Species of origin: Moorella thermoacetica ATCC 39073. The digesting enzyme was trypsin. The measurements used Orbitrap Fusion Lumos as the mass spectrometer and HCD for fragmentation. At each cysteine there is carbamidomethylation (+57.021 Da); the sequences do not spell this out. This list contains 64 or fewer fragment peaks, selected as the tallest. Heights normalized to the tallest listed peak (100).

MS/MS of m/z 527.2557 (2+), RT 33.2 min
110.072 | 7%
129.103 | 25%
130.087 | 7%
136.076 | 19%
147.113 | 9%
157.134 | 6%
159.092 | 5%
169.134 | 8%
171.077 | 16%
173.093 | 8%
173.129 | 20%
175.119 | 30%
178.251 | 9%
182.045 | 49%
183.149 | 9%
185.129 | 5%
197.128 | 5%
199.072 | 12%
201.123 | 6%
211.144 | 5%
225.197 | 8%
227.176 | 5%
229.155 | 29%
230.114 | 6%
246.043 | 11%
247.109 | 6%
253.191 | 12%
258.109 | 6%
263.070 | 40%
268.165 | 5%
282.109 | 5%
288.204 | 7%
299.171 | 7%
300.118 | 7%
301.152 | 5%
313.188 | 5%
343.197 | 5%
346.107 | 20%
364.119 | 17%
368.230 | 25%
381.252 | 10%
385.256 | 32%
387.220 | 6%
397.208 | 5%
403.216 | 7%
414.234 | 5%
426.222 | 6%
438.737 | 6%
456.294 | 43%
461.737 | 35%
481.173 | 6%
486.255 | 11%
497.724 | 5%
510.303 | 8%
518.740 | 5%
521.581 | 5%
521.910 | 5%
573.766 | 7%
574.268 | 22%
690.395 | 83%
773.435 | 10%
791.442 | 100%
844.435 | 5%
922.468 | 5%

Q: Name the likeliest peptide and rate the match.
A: DM[+15.9949]TYAAPLR (very high)

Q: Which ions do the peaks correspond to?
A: 175.119 [y1 +R], 288.204 [y2 +L], 385.256 [y3 +P], 456.294 [y4 +A], 690.395 [y6 +YA], 791.442 [y7 +T], 263.070 [b2 +DM[+15.9949]], 364.119 [b3 +T], 368.230 [y3-NH3], 510.303 [y5-NH3], 773.435 [y7-H2O], 387.220 [y7-H2O++], 199.072 [b2-CH4SO], 300.118 [b3-CH4SO], 346.107 [b3-H2O], 518.740 [prec-NH3++], 183.149 [internal PL-CO], 211.144 [internal PL], 136.076 [immonium Y]

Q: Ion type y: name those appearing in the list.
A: y1, y2, y3, y4, y6 and y7.

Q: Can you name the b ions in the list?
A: b2 and b3.